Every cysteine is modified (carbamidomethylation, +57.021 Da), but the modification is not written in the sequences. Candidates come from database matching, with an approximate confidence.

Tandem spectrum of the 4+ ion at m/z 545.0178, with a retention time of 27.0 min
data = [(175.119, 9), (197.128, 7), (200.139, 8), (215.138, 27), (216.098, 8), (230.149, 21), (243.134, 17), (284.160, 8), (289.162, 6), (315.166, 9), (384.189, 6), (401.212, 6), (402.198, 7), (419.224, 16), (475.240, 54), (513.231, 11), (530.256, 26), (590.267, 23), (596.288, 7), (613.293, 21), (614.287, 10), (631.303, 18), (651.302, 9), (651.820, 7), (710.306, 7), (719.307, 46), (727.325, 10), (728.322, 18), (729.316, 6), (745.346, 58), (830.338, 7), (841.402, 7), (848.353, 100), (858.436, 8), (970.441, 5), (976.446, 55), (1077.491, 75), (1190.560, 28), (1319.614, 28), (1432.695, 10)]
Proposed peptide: KGESQTNIEITKEEDWNR
Probability: 0.99
Molecular formula: C91H145N27O35
Monoisotopic mass: 2176.0396 Da
Mass error: +1.1 ppm
Cleavages seen: 14 of 17
Protein match: T-complex protein 1 subunit gamma (SMACR_02519, A0A8S8ZL63)
Position in protein: 249-266
Order not shown by the fragments: K1-E3, E9-I10
Marked peaks: 175.119 is y1, 197.128 is int(IT-18), 215.138 is int(IT), 216.098 is int(SQ), 230.149 is int(TK), 243.134 is int(IE), 289.162 is y2, 315.166 is b3, 384.189 is b4-18, 402.198 is b4, 475.240 is y3, 513.231 is b5-17, 530.256 is b5, 590.267 is y4, 613.293 is b6-18, 631.303 is b6, 651.302 is y10-18^2, 719.307 is y5, 728.322 is b7-17, 745.346 is b7, 830.338 is y6-18, 841.402 is b8-17, 848.353 is y6, 858.436 is b8, 970.441 is b9-17, 976.446 is y7, 1077.491 is y8, 1319.614 is y10, 1432.695 is y11

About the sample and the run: organism=Sordaria macrospora. Conditions of this sample: strain: R19027 (wild type); genotype: wild type; genome: PRJNA391581; material: mycelium; time: 7 days; medium: BMM liquid medium; method: trypsin digestion, pH 8. Proteins were proteolysed with trypsin.